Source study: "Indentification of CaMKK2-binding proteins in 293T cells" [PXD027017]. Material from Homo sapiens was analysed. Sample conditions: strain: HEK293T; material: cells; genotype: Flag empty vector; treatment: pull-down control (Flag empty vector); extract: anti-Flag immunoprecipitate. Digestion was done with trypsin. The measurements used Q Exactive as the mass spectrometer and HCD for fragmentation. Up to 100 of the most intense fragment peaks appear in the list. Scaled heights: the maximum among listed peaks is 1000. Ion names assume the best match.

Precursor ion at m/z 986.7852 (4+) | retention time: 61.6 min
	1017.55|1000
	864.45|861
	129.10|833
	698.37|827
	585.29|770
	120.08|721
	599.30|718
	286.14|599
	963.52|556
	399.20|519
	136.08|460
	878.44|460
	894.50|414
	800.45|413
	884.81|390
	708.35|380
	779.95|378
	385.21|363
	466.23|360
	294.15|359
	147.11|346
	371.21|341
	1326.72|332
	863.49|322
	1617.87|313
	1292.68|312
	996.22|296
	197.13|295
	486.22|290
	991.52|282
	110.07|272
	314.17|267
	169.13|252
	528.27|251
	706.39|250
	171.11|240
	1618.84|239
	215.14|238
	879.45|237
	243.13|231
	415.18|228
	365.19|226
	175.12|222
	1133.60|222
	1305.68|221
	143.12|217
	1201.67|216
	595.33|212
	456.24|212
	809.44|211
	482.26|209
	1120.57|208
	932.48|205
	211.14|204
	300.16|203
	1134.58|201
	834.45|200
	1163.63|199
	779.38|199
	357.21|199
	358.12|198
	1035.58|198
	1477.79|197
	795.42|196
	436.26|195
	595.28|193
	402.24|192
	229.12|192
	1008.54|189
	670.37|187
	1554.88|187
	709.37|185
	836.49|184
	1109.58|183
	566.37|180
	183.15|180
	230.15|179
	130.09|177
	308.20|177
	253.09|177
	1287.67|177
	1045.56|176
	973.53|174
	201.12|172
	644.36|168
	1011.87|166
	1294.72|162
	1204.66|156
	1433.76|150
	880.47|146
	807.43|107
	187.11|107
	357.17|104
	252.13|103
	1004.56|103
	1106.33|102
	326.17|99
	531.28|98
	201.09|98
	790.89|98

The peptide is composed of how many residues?
It has 38 residues.

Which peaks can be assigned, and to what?
120.08 = imm F | 129.10 = y(1)-H2O+ | 130.09 = y(1)-NH3+ | 143.12 = a(2)+ | 147.11 = y(1)+ | 169.13 = int(PV-CO) | 171.11 = b(2)+ | 183.15 = int(LP-CO) | 197.13 = int(PV) | 201.09 = int(AE) | 201.12 = int(SL) | 211.14 = int(LP) | 215.14 = int(EL-CO) | 230.15 = y(2)-CH4SO+ | 243.13 = int(EL) | 252.13 = int(PPG) | 286.14 = b(3)+ | 294.15 = y(2)+ | 300.16 = int(VAE) | 308.20 = int(PPI) | 314.17 = int(VDV) | 357.21 = a(4)+ | 365.19 = y(3)+ | 385.21 = b(4)+ | 399.20 = int(PPGF) | 402.24 = y(4)-CH4SO+ | 415.18 = int(DVAE) | 436.26 = int(PPIQ) | 456.24 = b(5)+ | 466.23 = y(4)+ | 482.26 = y(9)++ | 585.29 = b(6)+ | 595.28 = y(5)+ | 644.36 = y(6)-CH4SO+ | 670.37 = a(7)+ | 698.37 = b(7)+ | 708.35 = y(6)+ | 795.42 = b(8)+ | 800.45 = y(8)-CH4SO+ | 807.43 = y(7)+ | 809.44 = y(15)++ | 864.45 = y(8)+ | 884.81 = y(25)+++ | 894.50 = b(9)+ | 963.52 = y(9)+ | 973.53 = b(10)-H2O+ | 1017.55 = y(29)+++ | 1163.63 = y(11)+ | 1292.68 = b(13)+ | 1294.72 = y(25)-CH4SO++ | 1326.72 = y(25)++ | 1617.87 = y(15)+

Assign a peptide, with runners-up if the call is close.
AVDVAELPVPPGFPPIQGLEATKPTQQSLVGVLETAM[+15.9949]K - secure, 99%

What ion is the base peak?
m/z: 1017.55 | Ion: y(29)+++ | Description: the last 29 residues (PPGFPPIQGLEATKPTQQSLVGVLETAMK), charge 3+

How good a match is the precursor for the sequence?
The theoretical value, m/z 986.7827, yields a relative error of +2.5 ppm.

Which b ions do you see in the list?
b2, b3, b4, b5, b6, b7, b8, b9 and b13.

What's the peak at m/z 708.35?
That's y(6)+ at m/z 708.35, in other words the last 6 residues (LETAMK), charge 1+.